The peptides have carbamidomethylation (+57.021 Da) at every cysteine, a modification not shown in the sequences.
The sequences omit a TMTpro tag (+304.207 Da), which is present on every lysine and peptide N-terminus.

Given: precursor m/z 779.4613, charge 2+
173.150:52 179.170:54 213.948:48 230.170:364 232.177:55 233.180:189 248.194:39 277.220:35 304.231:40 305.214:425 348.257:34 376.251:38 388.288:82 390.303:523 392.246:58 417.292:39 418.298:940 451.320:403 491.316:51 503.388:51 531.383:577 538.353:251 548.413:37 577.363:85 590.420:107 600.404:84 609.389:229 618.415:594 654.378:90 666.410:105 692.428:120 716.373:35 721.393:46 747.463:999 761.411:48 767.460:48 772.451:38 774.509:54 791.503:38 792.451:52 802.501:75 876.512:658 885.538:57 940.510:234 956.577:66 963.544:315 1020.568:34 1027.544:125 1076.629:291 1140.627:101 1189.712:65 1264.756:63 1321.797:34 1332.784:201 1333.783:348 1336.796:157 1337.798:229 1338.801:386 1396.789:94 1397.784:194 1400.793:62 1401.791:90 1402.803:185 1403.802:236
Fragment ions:
ion	m/z
intact tag	305.214
a1	390.303
b1	418.298
y1	451.320
a2	503.388
b2	531.383
y2	538.353
a3	590.420
b3-H2O	600.404
y3	609.389
b3	618.415
y4-CH4SO	692.428
precursor-CH4SO^2+	747.463
a5	774.509
b5	802.501
y6-CH4SO	876.512
b6-CH4SO	885.538
y6	940.510
b7-CH4SO	956.577
y7-CH4SO	963.544
b7	1020.568
y7	1027.544
y8-CH4SO	1076.629
y8	1140.627
Possible identities:
1. ILSPSM[Oxidation]ASK: 99%
Chemical formula: C56[13C]14H122N12[15N]4O20S; Share of listed intensity explained: 64%; Bond coverage: 7 of 8; Taxon: Homo sapiens

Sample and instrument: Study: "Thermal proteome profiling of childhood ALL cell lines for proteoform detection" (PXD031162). Species sampled: Homo sapiens. Recorded for this sample: material: cells; health: childhood B cell precursor acute lymphoblastic leukemia; extract: soluble protein after heat treatment; fraction: 56. Proteolysis: trypsin. Run on Q Exactive HF, fragmented with HCD.